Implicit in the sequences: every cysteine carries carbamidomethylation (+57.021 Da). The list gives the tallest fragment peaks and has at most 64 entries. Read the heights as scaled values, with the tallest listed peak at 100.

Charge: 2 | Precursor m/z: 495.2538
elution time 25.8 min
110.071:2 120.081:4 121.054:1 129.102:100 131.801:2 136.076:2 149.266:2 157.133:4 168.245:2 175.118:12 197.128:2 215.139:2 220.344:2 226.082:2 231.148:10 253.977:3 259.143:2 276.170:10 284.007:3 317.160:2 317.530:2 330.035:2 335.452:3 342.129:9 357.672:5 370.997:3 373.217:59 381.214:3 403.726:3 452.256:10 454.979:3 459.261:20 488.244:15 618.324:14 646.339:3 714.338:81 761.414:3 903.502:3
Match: FKPEDPTR - strong
Formula: C44H68N12O14; Cleavages seen: 5 of 7; From protein: Dynamin-3 (DNM3, Q9UQ16); Location: 317-324; Species: Homo sapiens; Measured neutral mass: 988.493 Da; Order not shown by the fragments: F1-K2, D5-P6
Peak annotations:
mz,ion
175.118,y1
488.244,y4
276.170,b2
373.217,b3
714.338,b6
357.672,b6 2+
259.143,b2-NH3
342.129,internal-PED
120.081,immonium F

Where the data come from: Sample from Homo sapiens. How were the ions fragmented? By HCD.